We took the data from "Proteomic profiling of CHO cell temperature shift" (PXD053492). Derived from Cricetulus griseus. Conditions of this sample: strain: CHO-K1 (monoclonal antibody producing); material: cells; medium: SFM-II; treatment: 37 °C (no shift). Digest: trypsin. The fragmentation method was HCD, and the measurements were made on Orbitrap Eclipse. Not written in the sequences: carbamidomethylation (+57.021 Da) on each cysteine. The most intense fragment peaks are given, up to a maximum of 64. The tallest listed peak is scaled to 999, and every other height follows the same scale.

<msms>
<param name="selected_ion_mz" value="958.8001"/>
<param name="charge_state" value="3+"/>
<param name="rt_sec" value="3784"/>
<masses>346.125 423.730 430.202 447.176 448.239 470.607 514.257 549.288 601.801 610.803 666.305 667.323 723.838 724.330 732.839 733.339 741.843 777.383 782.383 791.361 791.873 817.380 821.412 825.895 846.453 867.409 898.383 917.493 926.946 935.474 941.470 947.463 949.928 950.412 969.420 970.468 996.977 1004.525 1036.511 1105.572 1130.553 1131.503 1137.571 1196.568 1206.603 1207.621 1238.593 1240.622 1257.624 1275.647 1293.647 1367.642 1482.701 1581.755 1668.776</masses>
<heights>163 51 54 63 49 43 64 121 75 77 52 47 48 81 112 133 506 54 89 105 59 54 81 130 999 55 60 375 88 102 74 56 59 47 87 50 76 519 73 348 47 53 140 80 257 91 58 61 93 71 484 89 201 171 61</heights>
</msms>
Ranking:
1) ASQNIAHVNTTTEDVSTTSAPSLTAETK, probability 0.99
Calculated mass: 2873.3890 Da
Precursor mass error: -3.7 ppm
Matched intensity: 77%
Bonds covered: 16 of 27
Species: Cricetulus griseus
Residues whose order the peaks leave open: A1-I5, A6-V8, P21-L23, A25-K28
Peak identities:
y8: 846.453
y10: 1004.525
b14^2+: 741.843
y13: 1293.647
y9: 917.493
y11: 1105.572
y12: 1206.603
b14: 1482.701
b15: 1581.755
internal TED: 346.125
b11: 1137.571
b14-NH3^2+: 733.339
b16-H2O^2+: 825.895
y5: 549.288
b14-H2O^2+: 732.839
b9: 935.474
b15-H2O^2+: 782.383
b13: 1367.642
b18-H2O^2+: 926.946
b8: 821.412
b12-H2O^2+: 610.803
b10: 1036.511
y13-H2O: 1275.647
b5: 514.257
b16: 1668.776
b12: 1238.593
y8^2+: 423.730
y19^2+: 970.468
y4: 448.239